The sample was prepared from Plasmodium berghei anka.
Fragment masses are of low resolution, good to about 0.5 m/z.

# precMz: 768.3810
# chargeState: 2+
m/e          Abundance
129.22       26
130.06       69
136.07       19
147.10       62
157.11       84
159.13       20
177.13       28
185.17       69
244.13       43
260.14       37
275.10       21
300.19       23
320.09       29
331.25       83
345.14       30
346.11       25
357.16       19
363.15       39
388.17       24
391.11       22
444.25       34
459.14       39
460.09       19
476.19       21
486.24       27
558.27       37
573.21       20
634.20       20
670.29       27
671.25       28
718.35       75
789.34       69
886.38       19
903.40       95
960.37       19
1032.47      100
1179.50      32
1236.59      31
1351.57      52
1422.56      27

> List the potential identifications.
IADGFENAC(+57.02)NIALK
Conf.: 99%

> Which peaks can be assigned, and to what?
130.06 y1-NH3 | 147.10 y1 | 157.11 a2 | 185.17 b2 | 260.14 y2 | 300.19 b3 | 331.25 y3 | 357.16 b4 | 444.25 y4 | 476.19 a5 | 486.24 b5-H2O | 558.27 y5 | 718.35 y6 | 789.34 y7 | 886.38 y8-NH3 | 903.40 y8 | 960.37 b9-H2O | 1032.47 y9 | 1179.50 y10 | 1236.59 y11 | 1351.57 y12 | 1422.56 y13